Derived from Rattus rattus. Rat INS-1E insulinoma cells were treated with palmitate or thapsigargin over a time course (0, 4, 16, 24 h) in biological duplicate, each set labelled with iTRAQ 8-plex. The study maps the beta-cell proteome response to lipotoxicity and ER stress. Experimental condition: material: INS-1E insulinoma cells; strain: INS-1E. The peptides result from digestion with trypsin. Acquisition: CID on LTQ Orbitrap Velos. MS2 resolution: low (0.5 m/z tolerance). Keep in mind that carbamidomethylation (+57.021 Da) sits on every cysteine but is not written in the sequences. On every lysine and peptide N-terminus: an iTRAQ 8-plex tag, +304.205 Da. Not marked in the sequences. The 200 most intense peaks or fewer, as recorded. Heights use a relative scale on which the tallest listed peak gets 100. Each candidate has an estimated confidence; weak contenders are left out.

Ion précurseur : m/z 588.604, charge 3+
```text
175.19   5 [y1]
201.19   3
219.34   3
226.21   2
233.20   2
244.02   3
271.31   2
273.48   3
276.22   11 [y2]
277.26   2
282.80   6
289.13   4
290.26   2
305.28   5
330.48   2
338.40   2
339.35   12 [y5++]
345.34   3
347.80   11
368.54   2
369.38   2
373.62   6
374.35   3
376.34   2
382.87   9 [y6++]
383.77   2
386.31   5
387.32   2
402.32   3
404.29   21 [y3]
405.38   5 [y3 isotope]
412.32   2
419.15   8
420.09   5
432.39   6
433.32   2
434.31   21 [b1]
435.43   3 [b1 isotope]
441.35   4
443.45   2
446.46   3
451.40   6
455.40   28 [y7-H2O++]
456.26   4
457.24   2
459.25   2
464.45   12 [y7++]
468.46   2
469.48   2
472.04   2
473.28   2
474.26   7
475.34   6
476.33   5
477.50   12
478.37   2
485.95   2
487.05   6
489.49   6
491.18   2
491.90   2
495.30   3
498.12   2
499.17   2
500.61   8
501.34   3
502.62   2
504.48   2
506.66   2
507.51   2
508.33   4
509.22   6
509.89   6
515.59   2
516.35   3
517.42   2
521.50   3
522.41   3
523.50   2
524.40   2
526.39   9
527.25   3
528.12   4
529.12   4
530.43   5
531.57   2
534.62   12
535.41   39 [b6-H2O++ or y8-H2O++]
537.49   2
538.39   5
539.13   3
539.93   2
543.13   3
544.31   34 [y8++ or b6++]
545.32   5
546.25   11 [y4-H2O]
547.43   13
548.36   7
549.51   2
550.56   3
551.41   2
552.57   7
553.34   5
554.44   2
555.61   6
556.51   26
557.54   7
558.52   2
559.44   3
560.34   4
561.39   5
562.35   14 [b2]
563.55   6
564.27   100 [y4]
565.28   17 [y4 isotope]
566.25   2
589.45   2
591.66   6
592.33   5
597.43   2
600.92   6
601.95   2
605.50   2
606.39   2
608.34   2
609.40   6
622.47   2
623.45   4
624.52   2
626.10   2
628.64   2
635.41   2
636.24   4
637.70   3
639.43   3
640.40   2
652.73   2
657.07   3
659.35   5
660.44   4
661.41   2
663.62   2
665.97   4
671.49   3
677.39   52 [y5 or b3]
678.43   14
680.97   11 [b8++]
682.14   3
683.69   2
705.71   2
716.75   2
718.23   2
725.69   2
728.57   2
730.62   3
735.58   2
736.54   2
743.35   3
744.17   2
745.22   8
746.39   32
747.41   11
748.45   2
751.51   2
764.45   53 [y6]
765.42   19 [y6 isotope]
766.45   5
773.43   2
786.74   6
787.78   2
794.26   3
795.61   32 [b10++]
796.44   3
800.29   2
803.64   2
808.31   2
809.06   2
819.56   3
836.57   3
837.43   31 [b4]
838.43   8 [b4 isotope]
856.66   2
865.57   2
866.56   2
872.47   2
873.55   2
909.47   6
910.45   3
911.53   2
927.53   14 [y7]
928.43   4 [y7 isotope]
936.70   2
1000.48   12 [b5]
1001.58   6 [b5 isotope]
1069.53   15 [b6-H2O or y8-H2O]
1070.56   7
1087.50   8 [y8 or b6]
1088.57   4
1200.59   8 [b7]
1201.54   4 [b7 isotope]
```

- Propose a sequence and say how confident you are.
  * EQDCYSLCQTR (99%)

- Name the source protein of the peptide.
  Nesprin-2 (Syne2, A0A8I5ZNW6, Rattus norvegicus), residues 5726 to 5736.

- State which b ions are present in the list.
  b1, b2, b4, b5, b7, b8 and b10.

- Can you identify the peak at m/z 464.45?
  For m/z 464.45, the assignment is y7++: the last 7 residues (YSLCQTR), charge 2+.

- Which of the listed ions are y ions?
  y1, y2, y3, y4, y5, y6 and y7.